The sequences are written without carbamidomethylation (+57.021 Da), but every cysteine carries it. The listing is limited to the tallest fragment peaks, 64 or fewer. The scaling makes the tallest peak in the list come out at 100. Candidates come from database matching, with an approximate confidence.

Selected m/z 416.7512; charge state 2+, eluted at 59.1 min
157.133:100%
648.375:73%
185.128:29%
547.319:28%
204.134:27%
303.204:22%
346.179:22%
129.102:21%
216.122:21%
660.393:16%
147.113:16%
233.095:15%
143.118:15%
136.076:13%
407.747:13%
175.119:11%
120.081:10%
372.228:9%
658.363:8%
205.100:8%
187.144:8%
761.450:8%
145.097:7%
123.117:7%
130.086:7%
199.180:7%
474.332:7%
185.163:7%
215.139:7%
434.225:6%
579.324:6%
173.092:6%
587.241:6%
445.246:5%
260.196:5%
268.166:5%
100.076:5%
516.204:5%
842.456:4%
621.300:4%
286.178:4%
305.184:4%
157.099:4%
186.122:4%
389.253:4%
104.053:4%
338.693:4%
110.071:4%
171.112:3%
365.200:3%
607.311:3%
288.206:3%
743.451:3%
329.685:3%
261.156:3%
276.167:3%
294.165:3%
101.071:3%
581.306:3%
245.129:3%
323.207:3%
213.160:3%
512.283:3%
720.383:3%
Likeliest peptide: ALTMLVGK [firm, 99%]
Modified residues: none
Chemical formula: C37H69N9O10S
Error: -1.2 ppm
Backbone bonds with an ion: 6 of 7
Precursor neutral mass: 831.488 Da
Order taken from the database: M4-L5
Identified fragments: {"y1": 147.113, "y2": 204.134, "y3": 303.204, "y6": 648.375, "y7": 761.450, "b2": 185.128, "b3": 286.178, "y1-H2O": 129.102, "y1-NH3": 130.086, "y2-H2O": 186.122, "y7-H2O": 743.451, "y7-H2O 2+": 372.228, "b3-H2O": 268.166, "b5-H2O": 512.283, "a2": 157.133, "parent-H2O 2+": 407.747, "internal-LV-CO": 185.163, "internal-LT-CO": 187.144, "internal-TM-CO": 205.100, "internal-LV": 213.160, "internal-LT": 215.139, "internal-TM": 233.095, "internal-LTM": 346.179, "internal-TMLV": 445.246, "M immonium": 104.053}

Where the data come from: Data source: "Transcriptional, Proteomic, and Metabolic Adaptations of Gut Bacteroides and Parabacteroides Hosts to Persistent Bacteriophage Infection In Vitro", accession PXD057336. The proteins had been digested by trypsin. Spectra from Orbitrap Exploris 480, fragmentation method HCD.